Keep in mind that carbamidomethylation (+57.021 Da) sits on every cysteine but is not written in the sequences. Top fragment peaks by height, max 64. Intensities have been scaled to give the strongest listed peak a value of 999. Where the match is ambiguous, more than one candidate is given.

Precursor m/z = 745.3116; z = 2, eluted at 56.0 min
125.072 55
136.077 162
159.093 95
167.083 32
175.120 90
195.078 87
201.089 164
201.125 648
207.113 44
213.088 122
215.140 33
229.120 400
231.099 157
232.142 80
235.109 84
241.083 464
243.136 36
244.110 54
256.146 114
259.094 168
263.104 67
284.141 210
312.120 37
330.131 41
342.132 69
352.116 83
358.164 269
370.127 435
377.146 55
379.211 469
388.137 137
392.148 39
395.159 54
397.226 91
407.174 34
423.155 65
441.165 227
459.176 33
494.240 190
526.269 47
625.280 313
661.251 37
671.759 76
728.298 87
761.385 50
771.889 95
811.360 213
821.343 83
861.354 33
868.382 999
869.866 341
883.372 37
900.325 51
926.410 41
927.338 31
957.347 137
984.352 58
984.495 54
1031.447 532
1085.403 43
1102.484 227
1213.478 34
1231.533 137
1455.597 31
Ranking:
1. EEEAYGWMDFGR | confident
Modified residues: none; Elemental formula: C66H88N16O22S; Theoretical neutral mass: 1488.5980 Da; Protein match: Gastrin (GAST, P01350); Location: 83-94; Measured neutral mass: 1488.609 Da
Peak labels: Y immonium (136.08), W immonium (159.09), y1 (175.12), internal EA (201.09), internal AY-CO (207.11), a2 (231.10), y2 (232.14), internal AY (235.11), b2-H2O (241.08), internal GW (244.11), b2 (259.09), internal DF (263.10), internal EEA-H2O (312.12), internal EEA (330.13), b3-H2O (370.13), y3 (379.21), b3 (388.14), internal YGW (407.17), b4-H2O (441.17), b4 (459.18), y4 (494.24), y5 (625.28), b6-H2O (661.25), y6 (811.36), y7 (868.38), y8 (1031.45), y9 (1102.48), y10 (1231.53)

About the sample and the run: Biological source: Homo sapiens. MS2 fragmentation method: HCD.